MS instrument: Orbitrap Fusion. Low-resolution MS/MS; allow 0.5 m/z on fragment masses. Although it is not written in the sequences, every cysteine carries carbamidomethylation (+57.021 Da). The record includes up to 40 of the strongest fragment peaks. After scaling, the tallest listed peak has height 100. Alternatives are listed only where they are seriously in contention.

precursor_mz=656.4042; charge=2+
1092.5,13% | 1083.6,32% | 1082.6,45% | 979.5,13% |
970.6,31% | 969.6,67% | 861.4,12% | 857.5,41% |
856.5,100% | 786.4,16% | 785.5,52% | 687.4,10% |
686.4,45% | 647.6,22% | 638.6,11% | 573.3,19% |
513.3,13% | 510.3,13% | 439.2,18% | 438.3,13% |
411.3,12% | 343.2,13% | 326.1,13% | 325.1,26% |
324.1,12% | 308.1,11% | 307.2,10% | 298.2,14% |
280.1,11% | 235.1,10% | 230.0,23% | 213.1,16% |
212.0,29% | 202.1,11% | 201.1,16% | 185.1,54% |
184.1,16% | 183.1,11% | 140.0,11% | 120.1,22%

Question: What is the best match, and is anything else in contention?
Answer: QTLLAVLQFLR[Label:13C(6)15N(4)] (almost certain, 99%)

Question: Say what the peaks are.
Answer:
120.1: imm(F)
185.1: y1
212.0: b2-H2O
230.0: b2
280.1: y2-H2O
298.2: y2
325.1: b3-H2O
343.2: b3
438.3: b4-H2O
439.2: b4-NH3
510.3: b5-NH3
573.3: y4
647.6: parent-H2O++
686.4: y5
687.4: y5 iso1
785.5: y6
786.4: y6 iso1
856.5: y7
857.5: y7 iso1
969.6: y8
970.6: y8 iso1
1082.6: y9
1083.6: y9 iso1

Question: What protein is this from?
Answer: Transcription initiation factor TFIID subunit 5 (TAF5, Q15542), residues 95 to 105.